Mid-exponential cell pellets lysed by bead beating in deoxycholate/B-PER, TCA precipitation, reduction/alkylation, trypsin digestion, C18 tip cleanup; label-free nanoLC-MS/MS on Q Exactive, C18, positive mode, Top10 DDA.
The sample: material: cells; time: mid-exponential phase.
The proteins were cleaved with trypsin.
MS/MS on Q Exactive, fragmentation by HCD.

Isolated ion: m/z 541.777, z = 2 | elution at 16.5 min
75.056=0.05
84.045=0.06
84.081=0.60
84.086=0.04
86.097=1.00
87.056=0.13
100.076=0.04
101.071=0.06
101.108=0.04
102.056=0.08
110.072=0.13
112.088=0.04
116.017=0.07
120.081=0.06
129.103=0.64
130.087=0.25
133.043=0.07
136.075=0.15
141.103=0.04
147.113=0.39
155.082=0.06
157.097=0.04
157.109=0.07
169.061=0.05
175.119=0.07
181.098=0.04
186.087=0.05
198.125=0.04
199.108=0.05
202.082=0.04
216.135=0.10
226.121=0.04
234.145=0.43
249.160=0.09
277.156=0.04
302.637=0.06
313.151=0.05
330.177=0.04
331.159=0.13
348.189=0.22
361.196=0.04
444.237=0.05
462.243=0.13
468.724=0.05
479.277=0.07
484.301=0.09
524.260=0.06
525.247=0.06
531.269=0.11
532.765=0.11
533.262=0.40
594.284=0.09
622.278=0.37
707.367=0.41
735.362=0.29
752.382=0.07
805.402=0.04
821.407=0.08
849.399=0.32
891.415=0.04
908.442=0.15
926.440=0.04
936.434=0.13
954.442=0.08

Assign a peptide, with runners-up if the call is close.
RGFTC[Carbamidomethyl]INSK
Conf.: firm, 99%

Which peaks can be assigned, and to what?
K-17 immonium 84.081; L/I immonium 86.097; N immonium 87.056; K immonium 101.108; R-17 immonium 112.088; F immonium 120.081; y1-18 129.103; y1-17 130.087; C(cam) immonium 133.043; y1 147.113; int. NS 202.082; y2-18 216.135; y2 234.145; b5-18^2 302.637; y3-18 330.177; y3-17 331.159; y3 348.189; b3 361.196; b4-18 444.237; b4 462.243; b8^2 468.724; precursor-18^2 532.765; precursor-17^2 533.262; a5 594.284; b5 622.278; a6 707.367; b6 735.362; a7 821.407; b7 849.399; y8-18 908.442; y8 926.440; b8 936.434